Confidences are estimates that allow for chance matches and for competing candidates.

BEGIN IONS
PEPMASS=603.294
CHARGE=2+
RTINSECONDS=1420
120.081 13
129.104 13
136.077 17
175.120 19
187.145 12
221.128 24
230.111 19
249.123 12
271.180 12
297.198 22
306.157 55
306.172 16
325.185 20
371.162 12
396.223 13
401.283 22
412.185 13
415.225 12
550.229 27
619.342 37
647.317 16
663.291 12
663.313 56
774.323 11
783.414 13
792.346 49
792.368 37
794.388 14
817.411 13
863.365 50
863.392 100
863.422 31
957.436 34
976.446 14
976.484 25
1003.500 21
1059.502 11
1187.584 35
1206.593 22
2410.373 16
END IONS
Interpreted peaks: {"y1 +R": 175.12, "y2 +M": 306.16, "y4 +ED": 550.23, "y5 +L": 663.31, "y6 +E": 792.35, "y7 +A": 863.39, "y8 +L": 976.48, "b3 +AGT": 230.11, "y9-H2O": 1059.50, "b4-H2O": 325.19, "b5-H2O": 396.22}
Best match: AGTLAELEDMR, 0.99
Molecular formula: C49H84N14O19S
Theoretical neutral mass: 1204.5758 Da
Explained intensity: 41%
Backbone bonds with an ion: 7 of 10

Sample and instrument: Sample from Taenia hydatigena. Digestion of the proteins employed trypsin. The mass spectrometer was TripleTOF 5600.